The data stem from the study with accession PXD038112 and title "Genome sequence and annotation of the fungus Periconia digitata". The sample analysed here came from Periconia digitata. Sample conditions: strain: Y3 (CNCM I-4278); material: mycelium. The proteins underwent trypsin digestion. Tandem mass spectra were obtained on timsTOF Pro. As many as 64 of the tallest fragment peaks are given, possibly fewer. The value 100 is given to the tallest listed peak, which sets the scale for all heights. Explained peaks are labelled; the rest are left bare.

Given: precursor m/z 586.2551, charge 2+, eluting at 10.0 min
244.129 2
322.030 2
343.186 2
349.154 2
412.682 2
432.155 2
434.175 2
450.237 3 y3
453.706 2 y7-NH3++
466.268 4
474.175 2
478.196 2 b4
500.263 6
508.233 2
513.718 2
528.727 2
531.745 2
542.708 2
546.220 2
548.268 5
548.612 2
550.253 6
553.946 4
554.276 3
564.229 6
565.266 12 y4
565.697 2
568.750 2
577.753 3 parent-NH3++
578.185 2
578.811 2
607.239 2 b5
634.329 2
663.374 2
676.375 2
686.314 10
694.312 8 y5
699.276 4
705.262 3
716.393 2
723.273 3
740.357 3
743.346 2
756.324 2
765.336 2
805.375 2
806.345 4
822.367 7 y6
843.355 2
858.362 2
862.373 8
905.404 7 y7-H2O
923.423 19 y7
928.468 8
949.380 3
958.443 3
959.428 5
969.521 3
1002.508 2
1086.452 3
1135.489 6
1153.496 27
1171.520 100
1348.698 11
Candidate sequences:
#1 (-17.03)-QHTQEDFQR - very high, 99%
Theoretical neutral mass: 1170.5054 Da
Precursor error: -8.3 ppm
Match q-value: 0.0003
Source protein: Uncharacterized protein (PDIGIT_LOCUS15501, A0A9W4UWN1)
Order not fixed by the main ion series: Q1-H2, F7-R9